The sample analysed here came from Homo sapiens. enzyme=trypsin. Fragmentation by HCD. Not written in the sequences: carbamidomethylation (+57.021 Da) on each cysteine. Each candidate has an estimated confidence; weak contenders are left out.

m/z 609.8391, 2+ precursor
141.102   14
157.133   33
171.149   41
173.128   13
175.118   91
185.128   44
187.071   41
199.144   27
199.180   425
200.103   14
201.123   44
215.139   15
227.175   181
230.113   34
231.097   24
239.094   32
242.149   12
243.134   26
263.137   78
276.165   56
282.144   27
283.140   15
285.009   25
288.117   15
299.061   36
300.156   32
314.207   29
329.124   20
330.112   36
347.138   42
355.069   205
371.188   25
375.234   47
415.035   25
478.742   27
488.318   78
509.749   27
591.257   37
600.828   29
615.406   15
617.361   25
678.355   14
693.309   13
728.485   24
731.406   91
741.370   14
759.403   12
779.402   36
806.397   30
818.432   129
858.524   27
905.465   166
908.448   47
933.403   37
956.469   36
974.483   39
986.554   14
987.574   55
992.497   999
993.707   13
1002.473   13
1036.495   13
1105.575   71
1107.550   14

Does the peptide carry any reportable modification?
Modifications to report: none.

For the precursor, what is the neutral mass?
M = (m/z − 1.00728) × 2 = 1217.664 Da.

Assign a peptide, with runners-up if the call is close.
LLSSSNELVTR
Confidence: high

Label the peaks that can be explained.
- 175.118: y_1
- 276.165: y_2
- 375.234: y_3
- 488.318: y_4
- 617.361: y_5
- 731.406: y_6
- 818.432: y_7
- 905.465: y_8
- 992.497: y_9
- 1105.575: y_10
- 227.175: b_2
- 314.207: b_3
- 974.483: y_9-H2O
- 199.180: a_2
- 600.828: parent-H2O²⁺
- 173.128: internal LS-CO
- 201.123: internal LS
- 215.139: internal EL-CO
- 243.134: internal EL

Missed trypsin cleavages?
None present.

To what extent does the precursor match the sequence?
Since the calculated m/z is 609.8381, the error works out to +1.7 ppm.

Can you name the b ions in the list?
b2 and b3.

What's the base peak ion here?
The peak at m/z 992.497 comes from y_9, that is, the last 9 residues (SSSNELVTR), charge 1+.